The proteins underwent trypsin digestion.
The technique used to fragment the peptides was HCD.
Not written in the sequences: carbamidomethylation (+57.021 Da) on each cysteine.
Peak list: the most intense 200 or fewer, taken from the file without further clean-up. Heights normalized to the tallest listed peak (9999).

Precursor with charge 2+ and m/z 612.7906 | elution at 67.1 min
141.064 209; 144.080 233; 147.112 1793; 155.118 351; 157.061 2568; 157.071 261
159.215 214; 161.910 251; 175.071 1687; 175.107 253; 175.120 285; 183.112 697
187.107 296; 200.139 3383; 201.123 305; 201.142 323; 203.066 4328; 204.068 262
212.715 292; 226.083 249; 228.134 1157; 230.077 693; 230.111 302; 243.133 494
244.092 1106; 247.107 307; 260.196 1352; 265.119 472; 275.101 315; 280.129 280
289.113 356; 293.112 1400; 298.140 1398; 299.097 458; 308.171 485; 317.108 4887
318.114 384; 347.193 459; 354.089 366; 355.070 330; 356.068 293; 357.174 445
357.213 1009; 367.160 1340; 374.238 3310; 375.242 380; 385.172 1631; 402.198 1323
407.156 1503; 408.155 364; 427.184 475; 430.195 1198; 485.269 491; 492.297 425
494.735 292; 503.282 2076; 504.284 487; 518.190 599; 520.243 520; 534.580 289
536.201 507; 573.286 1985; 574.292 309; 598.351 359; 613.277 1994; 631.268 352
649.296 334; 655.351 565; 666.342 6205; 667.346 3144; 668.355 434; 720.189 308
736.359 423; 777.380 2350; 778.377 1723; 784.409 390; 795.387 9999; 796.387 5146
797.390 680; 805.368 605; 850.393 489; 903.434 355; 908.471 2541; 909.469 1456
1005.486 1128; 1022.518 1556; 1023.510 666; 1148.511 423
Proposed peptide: SDNIEYENLK - near certain
Modifications: none
Calculated mass: 1223.5670 Da
Protein: Flagellar motor switch protein FliG (B9G79_02455, A0A1Z3N547)
Protein positions: 6-15
Neutral mass: 1223.567 Da
Residues whose order the peaks leave open: S1-D2
Ion assignments:
147.112  y1
175.071  a2
200.139  NI-CO internal
201.142  NI-CO internal M+1
203.066  b2
204.068  b2 M+1
226.083  EN-H2O internal
228.134  NI internal
230.077  DN internal
243.133  IE internal
244.092  EN internal
260.196  y2
265.119  EY-CO internal
275.101  EY-H2O internal
289.113  a3
293.112  EY internal
299.097  b3-H2O
317.108  b3
318.114  b3 M+1
357.174  NIE internal
357.213  y3-NH3
374.238  y3
375.242  y3 M+1
402.198  a4
407.156  YEN internal
430.195  b4
485.269  y4-H2O
503.282  y4
504.284  y4 M+1
520.243  NIEY internal
536.201  EYEN internal
666.342  y5
667.346  y5 M+1
668.355  y5 M+2
777.380  y6-H2O
778.377  y6-H2O M+1
795.387  y6
796.387  y6 M+1
797.390  y6 M+2
908.471  y7
909.469  y7 M+1
1005.486  y8-NH3
1022.518  y8
Likely co-fragmented peptide: IGHIAYEEANYPEAEK, charge 3, m/z 611.96; its peaks: b3 308.171, y3 347.193, y5 573.286, b6 655.351, y7 850.393